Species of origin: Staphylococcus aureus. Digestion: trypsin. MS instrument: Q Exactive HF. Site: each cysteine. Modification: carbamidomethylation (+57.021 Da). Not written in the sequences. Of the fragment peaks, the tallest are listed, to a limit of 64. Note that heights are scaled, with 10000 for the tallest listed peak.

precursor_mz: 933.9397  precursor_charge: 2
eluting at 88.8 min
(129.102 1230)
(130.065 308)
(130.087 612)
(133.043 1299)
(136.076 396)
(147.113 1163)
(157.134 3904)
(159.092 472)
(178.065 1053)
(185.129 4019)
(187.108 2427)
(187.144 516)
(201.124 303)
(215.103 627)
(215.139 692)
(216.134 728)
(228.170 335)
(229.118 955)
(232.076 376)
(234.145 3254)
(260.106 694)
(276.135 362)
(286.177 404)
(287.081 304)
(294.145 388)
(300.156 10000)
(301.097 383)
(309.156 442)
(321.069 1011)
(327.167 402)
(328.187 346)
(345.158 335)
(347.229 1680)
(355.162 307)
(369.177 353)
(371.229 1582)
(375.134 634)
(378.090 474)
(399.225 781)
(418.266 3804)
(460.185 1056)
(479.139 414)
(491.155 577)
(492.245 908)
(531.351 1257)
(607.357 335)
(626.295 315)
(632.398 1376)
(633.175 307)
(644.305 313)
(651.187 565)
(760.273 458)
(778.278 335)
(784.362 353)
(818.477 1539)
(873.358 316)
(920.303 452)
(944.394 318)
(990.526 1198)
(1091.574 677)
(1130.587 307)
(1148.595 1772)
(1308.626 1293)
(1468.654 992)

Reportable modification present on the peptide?
None to report.

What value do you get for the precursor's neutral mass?
1865.865 Da, obtained as 2 × (m/z − 1.00728).

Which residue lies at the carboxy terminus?
Lysine, K.

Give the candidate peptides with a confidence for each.
ALDVCCGTGDWTIALSK
Estimated probability: 0.99

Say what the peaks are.
129.102 y1-H2O; 130.087 y1-NH3; 133.043 C(cam) immonium; 147.113 y1; 157.134 a2; 159.092 W immonium; 185.129 b2; 187.108 internal-DV-CO; 187.144 internal-TI-CO; 201.124 internal-LS; 215.103 internal-DV; 215.139 internal-TI; 216.134 y2-H2O; 229.118 internal-LD; 234.145 y2; 260.106 internal-VC; 286.177 internal-TIA; 300.156 b3; 321.069 internal-CC; 328.187 internal-LDV; 347.229 y3; 371.229 a4; 375.134 internal-DVC; 378.090 internal-CCG; 399.225 b4; 418.266 y4; 460.185 internal-TGDW; 479.139 internal-CCGT; 531.351 y5; 632.398 y6; 784.362 y14(2+); 818.477 y7; 990.526 y9; 1091.574 y10; 1130.587 y11-H2O; 1148.595 y11; 1308.626 y12; 1468.654 y13

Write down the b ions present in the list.
b2, b3 and b4.

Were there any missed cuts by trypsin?
No missed sites.

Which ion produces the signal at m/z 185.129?
Identity of m/z 185.129: b2 - the first 2 residues (AL), charge 1+.

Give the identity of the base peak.
m/z 300.156: b3, the first 3 residues (ALD), charge 1+.